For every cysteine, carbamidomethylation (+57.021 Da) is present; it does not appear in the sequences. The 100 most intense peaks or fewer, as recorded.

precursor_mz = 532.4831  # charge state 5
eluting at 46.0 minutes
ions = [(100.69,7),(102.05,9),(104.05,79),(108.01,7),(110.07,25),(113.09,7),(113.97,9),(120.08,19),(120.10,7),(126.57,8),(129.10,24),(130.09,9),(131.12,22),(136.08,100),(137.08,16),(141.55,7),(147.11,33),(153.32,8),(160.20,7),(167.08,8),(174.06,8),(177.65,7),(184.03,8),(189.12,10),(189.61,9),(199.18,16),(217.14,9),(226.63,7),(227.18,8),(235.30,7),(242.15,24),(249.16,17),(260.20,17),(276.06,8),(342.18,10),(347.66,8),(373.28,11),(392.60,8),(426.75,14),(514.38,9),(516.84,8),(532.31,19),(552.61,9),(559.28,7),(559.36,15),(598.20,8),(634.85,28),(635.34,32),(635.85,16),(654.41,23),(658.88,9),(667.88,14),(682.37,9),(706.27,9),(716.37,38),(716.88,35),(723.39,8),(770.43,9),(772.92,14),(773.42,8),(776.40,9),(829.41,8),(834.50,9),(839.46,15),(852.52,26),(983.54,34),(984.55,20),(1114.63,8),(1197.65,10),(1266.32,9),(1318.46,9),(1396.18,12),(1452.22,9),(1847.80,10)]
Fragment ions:
* 136.08 = immonium Y
* 104.05 = immonium M
* 716.37 = y13^2
* 716.88 = y13^2+i
* 983.54 = b9
* 147.11 = y1
* 634.85 = y12^2
* 110.07 = immonium H
* 129.10 = y1-H2O
* 654.41 = b6
* 260.20 = y2
* 137.08 = immonium Y+i
* 199.18 = int(LL-CO)
* 772.92 = y14^2
* 426.75 = b8^2
* 373.28 = y3
* 1197.65 = y11
* 834.50 = b8-H2O
* 130.09 = y1-NH3
* 829.41 = y15-H2O^2
* 773.42 = y14^2+i
* 227.18 = int(LL)
* 167.08 = b2-H2O
Call: PSVRLTPTMMLYAGRSQDGSHLLK
Confidence: 90%
Modifications: none
Elemental formula: C115H192N34O34S2
Mass error: +0.4 ppm
Share of listed intensity explained: 50%
Bond coverage: 10 of 23
Protein: Branched-chain alpha-ketoacid dehydrogenase kinase (BCKDK, O14874)
Organism: Homo sapiens
Order taken from the database: P1-T6, P7-T8, G14-H21

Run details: Organism(s): Homo sapiens. Digestion was done with trypsin. Note that fragmentation was by HCD.